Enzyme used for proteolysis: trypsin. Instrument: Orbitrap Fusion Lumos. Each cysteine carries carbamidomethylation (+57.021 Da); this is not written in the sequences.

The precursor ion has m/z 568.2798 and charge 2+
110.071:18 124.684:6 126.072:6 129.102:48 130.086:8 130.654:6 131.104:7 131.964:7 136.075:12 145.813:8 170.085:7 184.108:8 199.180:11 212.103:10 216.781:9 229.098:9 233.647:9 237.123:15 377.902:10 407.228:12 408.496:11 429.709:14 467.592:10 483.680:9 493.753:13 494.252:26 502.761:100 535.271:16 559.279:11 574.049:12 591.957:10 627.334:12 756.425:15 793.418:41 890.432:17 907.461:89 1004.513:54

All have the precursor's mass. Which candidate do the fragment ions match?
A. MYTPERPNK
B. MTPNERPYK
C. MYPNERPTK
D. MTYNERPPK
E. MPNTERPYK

Option E. Count of matched b and y ions: 2 for A, 3 for B, 2 for C, 2 for D and 6 for E.

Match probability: 99%
Fragment matches: 129.102 y1-H2O+; 130.086 y1-NH3+; 136.075 immonium Y; 184.108 int(PN-CO); 212.103 int(PN); 229.098 b2+; 407.228 y3+; 493.753 y8-H2O++; 494.252 y8-NH3++; 502.761 y8++; 559.279 precursor-H2O++; 793.418 y6+; 890.432 y7-NH3+; 907.461 y7+; 1004.513 y8+